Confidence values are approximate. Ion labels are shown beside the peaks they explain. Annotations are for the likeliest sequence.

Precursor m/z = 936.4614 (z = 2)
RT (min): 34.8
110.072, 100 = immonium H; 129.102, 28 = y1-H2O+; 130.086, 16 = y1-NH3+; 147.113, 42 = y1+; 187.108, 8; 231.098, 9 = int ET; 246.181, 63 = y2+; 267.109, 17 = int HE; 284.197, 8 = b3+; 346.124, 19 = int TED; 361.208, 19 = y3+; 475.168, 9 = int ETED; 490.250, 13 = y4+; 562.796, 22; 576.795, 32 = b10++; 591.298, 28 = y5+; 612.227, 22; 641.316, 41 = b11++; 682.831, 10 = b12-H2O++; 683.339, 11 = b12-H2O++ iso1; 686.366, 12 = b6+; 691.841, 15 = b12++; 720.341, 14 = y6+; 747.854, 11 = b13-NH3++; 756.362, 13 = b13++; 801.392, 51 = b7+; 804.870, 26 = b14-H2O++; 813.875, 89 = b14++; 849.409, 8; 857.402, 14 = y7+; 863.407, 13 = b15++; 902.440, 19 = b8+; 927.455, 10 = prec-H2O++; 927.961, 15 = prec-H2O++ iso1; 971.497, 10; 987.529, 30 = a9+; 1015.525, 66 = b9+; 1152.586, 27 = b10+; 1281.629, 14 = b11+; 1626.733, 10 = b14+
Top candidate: LGLMRDDTLHETEDVK
Posterior probability: 0.99
Modified residues: none
Calculated monoisotopic mass: 1870.9095 Da
Matched intensity: 93%
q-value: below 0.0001
Protein's organism: Mus musculus

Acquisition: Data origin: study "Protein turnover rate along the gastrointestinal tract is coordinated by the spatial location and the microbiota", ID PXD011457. Sample species: Mus musculus. Conditions of this sample: fraction: SAX fraction pH 3. The enzyme used for digestion was trypsin. The fragmentation method was HCD.